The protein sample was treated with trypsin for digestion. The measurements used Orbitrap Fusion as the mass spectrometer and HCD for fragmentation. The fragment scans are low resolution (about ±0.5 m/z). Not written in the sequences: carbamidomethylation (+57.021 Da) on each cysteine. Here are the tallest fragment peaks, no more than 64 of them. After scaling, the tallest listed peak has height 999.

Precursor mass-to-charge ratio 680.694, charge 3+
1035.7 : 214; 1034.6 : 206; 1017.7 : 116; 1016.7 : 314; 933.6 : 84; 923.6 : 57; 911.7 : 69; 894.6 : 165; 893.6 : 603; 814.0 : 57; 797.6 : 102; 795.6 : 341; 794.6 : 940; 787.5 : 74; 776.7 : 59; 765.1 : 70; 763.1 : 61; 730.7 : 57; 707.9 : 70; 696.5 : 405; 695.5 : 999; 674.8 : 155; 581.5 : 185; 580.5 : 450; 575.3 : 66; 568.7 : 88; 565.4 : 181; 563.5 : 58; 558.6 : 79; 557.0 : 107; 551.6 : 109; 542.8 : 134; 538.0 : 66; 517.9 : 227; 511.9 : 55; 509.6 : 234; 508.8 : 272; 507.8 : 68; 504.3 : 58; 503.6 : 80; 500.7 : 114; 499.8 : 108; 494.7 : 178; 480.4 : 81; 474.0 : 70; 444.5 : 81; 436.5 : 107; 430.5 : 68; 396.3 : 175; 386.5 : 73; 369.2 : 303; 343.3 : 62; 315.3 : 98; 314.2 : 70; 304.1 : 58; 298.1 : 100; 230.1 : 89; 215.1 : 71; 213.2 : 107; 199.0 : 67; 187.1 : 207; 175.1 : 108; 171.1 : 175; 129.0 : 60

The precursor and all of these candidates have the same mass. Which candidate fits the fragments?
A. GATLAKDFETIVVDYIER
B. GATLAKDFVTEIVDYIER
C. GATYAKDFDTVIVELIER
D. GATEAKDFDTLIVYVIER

A, namely GATLAKDFETIVVDYIER. Matching b and y ions: 16 for A, 12 for B, 6 for C and 9 for D.

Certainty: confident, 99%
Ion assignments: 580.5 = y4 | 695.5 = y5 | 794.6 = y6 | 893.6 = y7 | 814.0 = y13^2 | 230.1 = b3 | 343.3 = b4 | 1034.6 = b10 | 517.9 = b10^2 | 563.5 = y4-NH3 | 396.3 = b5-H2O | 787.5 = b8-NH3 | 1016.7 = b10-H2O | 933.6 = b9 or b17^2 | 674.8 = precursor-H2O^3 | 581.5 = y4 iso1 | 696.5 = y5 iso1 | 795.6 = y6 iso1 | 894.6 = y7 iso1 | 1017.7 = b10-H2O iso1